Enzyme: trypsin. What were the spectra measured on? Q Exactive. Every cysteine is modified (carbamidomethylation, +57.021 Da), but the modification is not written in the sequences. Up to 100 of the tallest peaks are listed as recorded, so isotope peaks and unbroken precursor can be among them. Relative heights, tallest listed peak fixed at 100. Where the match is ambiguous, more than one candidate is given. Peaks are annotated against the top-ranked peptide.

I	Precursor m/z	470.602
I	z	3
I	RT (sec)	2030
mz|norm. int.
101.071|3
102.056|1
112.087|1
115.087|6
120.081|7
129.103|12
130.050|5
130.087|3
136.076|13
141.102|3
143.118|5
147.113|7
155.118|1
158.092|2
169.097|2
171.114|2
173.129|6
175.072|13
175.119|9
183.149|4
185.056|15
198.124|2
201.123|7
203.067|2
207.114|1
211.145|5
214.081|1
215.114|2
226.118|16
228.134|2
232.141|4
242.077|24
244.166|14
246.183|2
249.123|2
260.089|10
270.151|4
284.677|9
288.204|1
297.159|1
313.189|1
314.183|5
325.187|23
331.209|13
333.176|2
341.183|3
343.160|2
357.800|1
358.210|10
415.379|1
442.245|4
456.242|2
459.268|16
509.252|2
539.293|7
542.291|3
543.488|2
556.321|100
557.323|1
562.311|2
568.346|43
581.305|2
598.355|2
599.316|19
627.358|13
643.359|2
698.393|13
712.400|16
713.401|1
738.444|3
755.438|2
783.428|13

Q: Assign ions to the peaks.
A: 101.071 is immonium Q, 112.087 is immonium R-NH3, 120.081 is b2-H2O(2+), 141.102 is int. AP-CO, 143.118 is int. GI-CO, 158.092 is y1-NH3, 169.097 is int. AP, 171.114 is int. GI, 175.119 is y1, 198.124 is int. PQ-CO, 215.114 is y2-NH3, 226.118 is int. PQ, 228.134 is int. QV, 232.141 is y2, 270.151 is y5-NH3(2+), 297.159 is int. APQ, 313.189 is int. GLAA, 314.183 is y6(2+), 325.187 is int. PQV, 331.209 is y3, 343.160 is int. DGIG, 442.245 is y4-NH3, 459.268 is y4, 539.293 is y5-NH3, 542.291 is b5, 556.321 is y5, 557.323 is y5 M+1, 581.305 is b6-H2O, 599.316 is b6, 627.358 is y6, 698.393 is y7, 712.400 is b7, 713.401 is b7 M+1

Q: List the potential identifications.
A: KQDGIGLAAPQVGR [almost certain, 99%]

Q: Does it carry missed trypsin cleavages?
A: 1, C-terminal to K1.

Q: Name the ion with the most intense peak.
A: At m/z 556.321 the ion is y5, which denotes the last 5 residues (PQVGR), charge 1+.